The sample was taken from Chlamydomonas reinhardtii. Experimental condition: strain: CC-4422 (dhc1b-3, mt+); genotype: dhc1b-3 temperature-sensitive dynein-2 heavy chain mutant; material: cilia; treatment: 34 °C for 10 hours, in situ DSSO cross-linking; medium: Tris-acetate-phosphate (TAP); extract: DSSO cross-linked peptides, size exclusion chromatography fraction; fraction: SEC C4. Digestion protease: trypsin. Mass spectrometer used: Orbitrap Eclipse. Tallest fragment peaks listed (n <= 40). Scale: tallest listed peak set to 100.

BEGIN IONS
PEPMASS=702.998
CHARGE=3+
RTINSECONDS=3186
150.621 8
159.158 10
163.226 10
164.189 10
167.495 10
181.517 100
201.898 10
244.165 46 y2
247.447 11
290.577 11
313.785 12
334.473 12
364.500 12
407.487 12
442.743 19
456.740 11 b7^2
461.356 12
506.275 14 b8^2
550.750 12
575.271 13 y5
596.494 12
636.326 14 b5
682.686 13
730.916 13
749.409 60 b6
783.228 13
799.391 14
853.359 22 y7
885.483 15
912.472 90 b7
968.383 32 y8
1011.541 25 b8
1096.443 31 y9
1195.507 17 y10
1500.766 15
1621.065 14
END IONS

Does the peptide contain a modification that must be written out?
No, nothing to report.

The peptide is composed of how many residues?
17 residues in total.

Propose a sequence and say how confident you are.
ARNFFLYVQDYDESDPK [high, 99%]

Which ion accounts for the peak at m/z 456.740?
m/z 456.740, ion b7^2, the first 7 residues (ARNFFLY), charge 2+.

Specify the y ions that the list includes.
y2, y5, y7, y8, y9 and y10.

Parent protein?
Guanosine nucleotide diphosphate dissociation inhibitor (CHLRE_09g388467v5, A8J146), residues 139 to 155.

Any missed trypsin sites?
Missed cleavage count: 1; located after R2.